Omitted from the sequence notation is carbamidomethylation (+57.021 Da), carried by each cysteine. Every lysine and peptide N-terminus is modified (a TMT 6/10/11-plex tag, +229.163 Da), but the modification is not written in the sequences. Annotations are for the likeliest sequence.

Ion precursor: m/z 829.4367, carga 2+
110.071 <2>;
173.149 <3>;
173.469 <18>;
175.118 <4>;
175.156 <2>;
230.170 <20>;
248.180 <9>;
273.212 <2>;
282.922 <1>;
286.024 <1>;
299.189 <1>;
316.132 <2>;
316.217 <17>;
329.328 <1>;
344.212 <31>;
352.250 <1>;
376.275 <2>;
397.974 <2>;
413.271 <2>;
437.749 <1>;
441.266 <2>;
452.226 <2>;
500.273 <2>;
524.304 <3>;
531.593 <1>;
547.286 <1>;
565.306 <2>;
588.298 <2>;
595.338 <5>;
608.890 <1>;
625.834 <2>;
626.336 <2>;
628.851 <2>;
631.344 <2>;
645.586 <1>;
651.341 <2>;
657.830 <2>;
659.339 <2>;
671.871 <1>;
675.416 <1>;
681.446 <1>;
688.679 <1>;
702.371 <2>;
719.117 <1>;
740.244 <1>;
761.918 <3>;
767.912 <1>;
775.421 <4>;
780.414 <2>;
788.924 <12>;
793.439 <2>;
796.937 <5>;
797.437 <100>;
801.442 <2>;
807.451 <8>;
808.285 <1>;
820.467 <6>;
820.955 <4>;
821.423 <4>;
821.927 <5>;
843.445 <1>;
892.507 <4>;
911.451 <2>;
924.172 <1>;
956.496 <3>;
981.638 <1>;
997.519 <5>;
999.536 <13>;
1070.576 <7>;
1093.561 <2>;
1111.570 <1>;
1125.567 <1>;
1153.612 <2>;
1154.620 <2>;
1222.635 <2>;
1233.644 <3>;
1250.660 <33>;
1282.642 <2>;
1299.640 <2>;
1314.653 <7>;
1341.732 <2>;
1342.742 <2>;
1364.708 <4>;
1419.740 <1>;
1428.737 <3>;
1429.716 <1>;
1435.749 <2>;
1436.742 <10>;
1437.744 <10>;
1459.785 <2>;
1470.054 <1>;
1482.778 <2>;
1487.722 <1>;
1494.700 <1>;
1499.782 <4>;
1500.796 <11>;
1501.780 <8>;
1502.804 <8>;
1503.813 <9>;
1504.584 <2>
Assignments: precursor-CH4SO++ = 797.437 | y11-CH4SO = 1250.660 | b1 = 344.212 | tag ion = 230.170 | a1 = 316.217 | y8 = 999.536 | y9 = 1070.576 | y11 = 1314.653 | b4-CH4SO = 595.338 | y1 = 175.118 | b7-CH4SO = 892.507 | b7 = 956.496 | b3-CH4SO = 524.304 | y10-CH4SO M+1 = 1154.620 | b4 = 659.339 | b3 = 588.298 | y5 = 702.371 | y11++ = 657.830 | y10-CH4SO = 1153.612 | y8++ = 500.273 | y3 = 452.226 | a4 = 631.344 | y11-CH4SO++ M+1 = 626.336 | b6-CH4SO = 793.439 | b8 = 1093.561 | internal PM[Oxidation]A = 316.132 | b2 = 441.266 | imm H = 110.071 | y11-CH4SO++ = 625.834 | y4 = 565.306 | a2 = 413.271 | y6 = 801.442 | b8++ = 547.286
Best candidate: NPM[Oxidation]APTVHLNYR
Match confidence: secure
Molecular formula: C70[13C]4H117N20[15N]O20S; Calculated mass: 1656.8609 Da; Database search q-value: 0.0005; Protein: coproporphyrinogen oxidase (CTHT_0005000, G0RY10); Observed mass: 1656.859 Da

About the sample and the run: Taxonomy: Thermochaetoides thermophila. Experimental condition: strain: CGMCC 3.17990; material: mycelium; medium: CCM medium; time: 3 days growth; temperature: 30, 50 and 55 °C mixed in one TMT set; fraction: 18. Proteolysis: trypsin. Instrument = Q Exactive Plus; fragmentation = HCD.